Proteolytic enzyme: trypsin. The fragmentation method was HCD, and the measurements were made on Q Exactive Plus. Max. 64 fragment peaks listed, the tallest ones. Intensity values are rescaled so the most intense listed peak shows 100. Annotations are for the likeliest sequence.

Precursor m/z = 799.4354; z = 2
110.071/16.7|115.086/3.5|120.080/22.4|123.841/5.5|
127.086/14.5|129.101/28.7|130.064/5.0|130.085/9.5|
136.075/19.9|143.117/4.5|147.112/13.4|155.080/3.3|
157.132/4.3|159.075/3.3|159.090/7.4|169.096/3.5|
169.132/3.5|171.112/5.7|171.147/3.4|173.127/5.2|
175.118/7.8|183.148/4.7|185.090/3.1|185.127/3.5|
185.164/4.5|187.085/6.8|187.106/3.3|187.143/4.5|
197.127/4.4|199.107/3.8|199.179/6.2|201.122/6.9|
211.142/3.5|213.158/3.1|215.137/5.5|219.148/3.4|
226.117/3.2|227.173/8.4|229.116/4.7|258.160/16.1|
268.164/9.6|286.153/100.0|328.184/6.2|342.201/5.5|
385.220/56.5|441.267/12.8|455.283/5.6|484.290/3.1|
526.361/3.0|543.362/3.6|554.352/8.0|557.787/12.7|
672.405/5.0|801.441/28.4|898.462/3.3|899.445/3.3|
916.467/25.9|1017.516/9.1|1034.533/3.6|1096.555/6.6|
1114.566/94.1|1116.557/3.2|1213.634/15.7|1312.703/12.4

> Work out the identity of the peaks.
157.132 -> internal LA-CO | 159.090 -> immonium W | 169.132 -> internal VP-CO | 171.112 -> internal PT-CO | 175.118 -> y1 | 185.127 -> internal LA | 197.127 -> internal VP | 199.107 -> internal PT | 258.160 -> a2 | 286.153 -> b2 | 385.220 -> b3 | 484.290 -> b4 | 543.362 -> y5 | 557.787 -> y10 2+ | 672.405 -> y6 | 801.441 -> y7 | 898.462 -> y8-H2O | 899.445 -> y8-NH3 | 916.467 -> y8 | 1017.516 -> y9 | 1096.555 -> y10-H2O | 1114.566 -> y10 | 1213.634 -> y11 | 1312.703 -> y12

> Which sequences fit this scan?
VWVVPTN(deam)EELAIAR
Conf.: 0.99
Other possibilities: none close

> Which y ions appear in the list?
y1, y5, y6, y7, y8, y9, y10, y11 and y12.

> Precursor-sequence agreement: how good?
m/z (calc) = 799.4329; error = +3.2 ppm.